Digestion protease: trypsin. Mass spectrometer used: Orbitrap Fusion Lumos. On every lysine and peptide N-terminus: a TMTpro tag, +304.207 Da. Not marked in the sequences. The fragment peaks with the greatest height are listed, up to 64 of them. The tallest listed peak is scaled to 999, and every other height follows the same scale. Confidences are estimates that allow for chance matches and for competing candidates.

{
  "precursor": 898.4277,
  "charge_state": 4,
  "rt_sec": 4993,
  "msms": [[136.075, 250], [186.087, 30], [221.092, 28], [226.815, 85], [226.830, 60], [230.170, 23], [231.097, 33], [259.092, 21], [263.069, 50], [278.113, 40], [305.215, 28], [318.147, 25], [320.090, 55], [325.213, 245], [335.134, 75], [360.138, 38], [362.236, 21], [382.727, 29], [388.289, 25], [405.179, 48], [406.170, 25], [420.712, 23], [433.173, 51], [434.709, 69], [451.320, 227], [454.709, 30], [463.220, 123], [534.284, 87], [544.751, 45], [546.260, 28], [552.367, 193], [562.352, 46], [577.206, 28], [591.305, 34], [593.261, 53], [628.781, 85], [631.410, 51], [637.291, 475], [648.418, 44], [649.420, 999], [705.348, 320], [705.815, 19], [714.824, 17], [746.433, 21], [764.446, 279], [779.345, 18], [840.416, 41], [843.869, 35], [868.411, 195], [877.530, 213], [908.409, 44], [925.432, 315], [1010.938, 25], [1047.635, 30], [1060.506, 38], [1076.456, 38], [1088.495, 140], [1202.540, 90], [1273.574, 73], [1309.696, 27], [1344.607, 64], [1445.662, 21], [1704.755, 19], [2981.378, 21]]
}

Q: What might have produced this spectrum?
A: GGDGNYGYNAATEEYGNMIDM(ox)GILDPTK
Probability correct: 95%

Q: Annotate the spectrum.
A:
- immonium Y, 136.08
- int NA, 186.09
- int YG, 221.09
- int TE, 231.10
- int EE, 259.09
- int DM(ox), 263.07
- int NY, 278.11
- intact tag, 305.22
- int M(ox)GI, 318.15
- int DM(ox)G, 320.09
- y3^2, 325.21
- int GNY, 335.13
- int TEE, 360.14
- b1, 362.24
- y4^2, 382.73
- int GYNA, 406.17
- int IDM(ox)G, 433.17
- y1, 451.32
- b3, 534.28
- y2, 552.37
- b4, 591.31
- y3-18, 631.41
- y3, 649.42
- b5, 705.35
- y4-18, 746.43
- y4, 764.45
- a6, 840.42
- b6, 868.41
- y5, 877.53
- b7-17, 908.41
- b7, 925.43
- y7, 1047.64
- a8, 1060.51
- b8, 1088.50
- b9, 1202.54
- b10, 1273.57
- y9, 1309.70
- b11, 1344.61
- b12, 1445.66

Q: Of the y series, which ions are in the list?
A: y1, y2, y3, y4, y5, y7 and y9.

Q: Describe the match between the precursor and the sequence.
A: Theoretical m/z = 898.4282, thus error = -0.6 ppm.

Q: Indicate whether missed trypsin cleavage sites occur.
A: No missed sites.

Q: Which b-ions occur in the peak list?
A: b1, b3, b4, b5, b6, b7, b8, b9, b10, b11 and b12.